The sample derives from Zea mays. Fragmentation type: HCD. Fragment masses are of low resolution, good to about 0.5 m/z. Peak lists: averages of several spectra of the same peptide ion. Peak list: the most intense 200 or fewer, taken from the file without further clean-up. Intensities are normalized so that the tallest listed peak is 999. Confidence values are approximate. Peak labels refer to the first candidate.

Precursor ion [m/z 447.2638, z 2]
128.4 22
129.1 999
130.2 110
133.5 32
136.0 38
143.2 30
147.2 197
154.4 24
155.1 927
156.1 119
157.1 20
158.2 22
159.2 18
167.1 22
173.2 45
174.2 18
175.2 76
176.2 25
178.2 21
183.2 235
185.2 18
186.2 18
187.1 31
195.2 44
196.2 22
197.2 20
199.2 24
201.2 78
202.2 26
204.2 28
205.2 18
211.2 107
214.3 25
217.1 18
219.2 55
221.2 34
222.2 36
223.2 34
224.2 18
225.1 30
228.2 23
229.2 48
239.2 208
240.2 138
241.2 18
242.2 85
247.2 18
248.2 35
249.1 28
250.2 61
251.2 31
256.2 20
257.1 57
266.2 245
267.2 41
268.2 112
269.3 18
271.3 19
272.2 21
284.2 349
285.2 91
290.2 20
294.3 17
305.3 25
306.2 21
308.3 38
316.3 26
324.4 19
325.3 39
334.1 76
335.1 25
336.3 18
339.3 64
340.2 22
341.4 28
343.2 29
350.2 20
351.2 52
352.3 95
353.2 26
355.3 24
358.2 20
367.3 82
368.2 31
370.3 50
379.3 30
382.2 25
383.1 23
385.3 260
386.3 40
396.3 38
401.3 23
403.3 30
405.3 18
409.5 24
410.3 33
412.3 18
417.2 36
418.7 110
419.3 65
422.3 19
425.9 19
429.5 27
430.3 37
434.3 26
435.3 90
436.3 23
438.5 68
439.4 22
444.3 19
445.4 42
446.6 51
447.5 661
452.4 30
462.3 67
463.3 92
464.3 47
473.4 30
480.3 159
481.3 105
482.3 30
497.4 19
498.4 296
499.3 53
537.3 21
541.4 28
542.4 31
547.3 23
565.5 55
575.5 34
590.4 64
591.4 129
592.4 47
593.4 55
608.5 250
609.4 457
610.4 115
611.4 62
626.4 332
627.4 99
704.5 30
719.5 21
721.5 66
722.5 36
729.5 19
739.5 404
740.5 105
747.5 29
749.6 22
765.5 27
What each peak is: 147.2 y1 +K, 284.2 y2 +H, 385.3 y3 +T, 498.4 y4 +L, 626.4 y5 +Q, 739.5 y6 +I, 155.1 b2 +GP, 268.2 b3 +I, 396.3 b4 +Q, 747.5 b7 +LTH, 129.1 y1-H2O, 266.2 y2-H2O, 367.3 y3-H2O, 480.3 y4-H2O, 609.4 y5-NH3, 721.5 y6-H2O, 379.3 b4-NH3, 593.4 b6-NH3, 386.3 y3 isotope, 499.3 y4 isotope, 627.4 y5 isotope, 740.5 y6 isotope
Proposed peptides:
1) GPIQLTHK: very strong, 99%
Explained intensity: 46%; Bond coverage: 6 of 7; Residues the ladder does not order: G1-P2